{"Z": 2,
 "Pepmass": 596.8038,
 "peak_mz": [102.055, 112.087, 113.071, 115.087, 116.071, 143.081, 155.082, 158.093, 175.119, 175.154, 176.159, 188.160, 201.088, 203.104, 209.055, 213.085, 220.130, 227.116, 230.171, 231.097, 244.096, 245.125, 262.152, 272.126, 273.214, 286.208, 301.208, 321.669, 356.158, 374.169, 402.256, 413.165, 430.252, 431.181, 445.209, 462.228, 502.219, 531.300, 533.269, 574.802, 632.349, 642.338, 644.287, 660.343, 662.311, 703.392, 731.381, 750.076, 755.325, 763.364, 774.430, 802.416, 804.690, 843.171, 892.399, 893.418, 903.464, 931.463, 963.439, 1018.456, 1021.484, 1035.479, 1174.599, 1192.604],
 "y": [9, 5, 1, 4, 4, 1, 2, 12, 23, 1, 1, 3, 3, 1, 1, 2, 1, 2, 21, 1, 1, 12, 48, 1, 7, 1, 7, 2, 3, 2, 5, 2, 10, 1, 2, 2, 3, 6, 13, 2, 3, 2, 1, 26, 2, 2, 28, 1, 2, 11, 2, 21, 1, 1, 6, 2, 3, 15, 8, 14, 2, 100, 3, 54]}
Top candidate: [TMT6plex]-AETEAAESR
Match probability: 99%
Alternatives: none close
PTMs: a TMT 6/10/11-plex tag on the N-terminus
Error: -0.3 ppm
Intensity explained: 68%
Backbone bonds with an ion: 8 of 8
Protein match: Calmin (Clmn, Q8C5W0)
Residues: 624-632
Protein's organism: Mus musculus
Order not shown by the fragments: none
Annotated peaks:
| m/z | ion |
|---|---|
| 175.119 | y1 |
| 262.152 | y2 |
| 462.228 | y4 |
| 533.269 | y5 |
| 662.311 | y6 |
| 763.364 | y7 |
| 892.399 | y8 |
| 301.208 | b1 |
| 430.252 | b2 |
| 531.300 | b3 |
| 660.343 | b4 |
| 731.381 | b5 |
| 802.416 | b6 |
| 931.463 | b7 |
| 158.093 | y1-NH3 |
| 245.125 | y2-NH3 |
| 374.169 | y3-NH3 |
| 445.209 | y4-NH3 |
| 642.338 | b4-H2O |
| 273.214 | a1 |
| 402.256 | a2 |
| 632.349 | a4 |
| 903.464 | a7 |
| 1192.604 | p |
| 115.087 | AA-CO internal |
| 143.081 | AA internal |
| 201.088 | EA internal |
| 203.104 | ET-CO internal |
| 231.097 | ET internal |
| 272.126 | EAA internal |
| 431.181 | ETEA internal |
| 102.055 | E immonium |
| 112.087 | R-NH3 immonium |
| 230.171 | tag ion |

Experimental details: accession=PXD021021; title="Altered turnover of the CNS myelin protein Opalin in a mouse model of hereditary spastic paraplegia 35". The sample was obtained from Mus musculus. Sample conditions: material: brain myelin; mixed conditions: wild type and FA2H knockout at 6, 13 and 17 months. Cleavage enzyme: trypsin. Instrument for these spectra: LTQ Orbitrap Velos. Where isotope peaks gave a fragment's charge, it was converted to its singly charged m/z.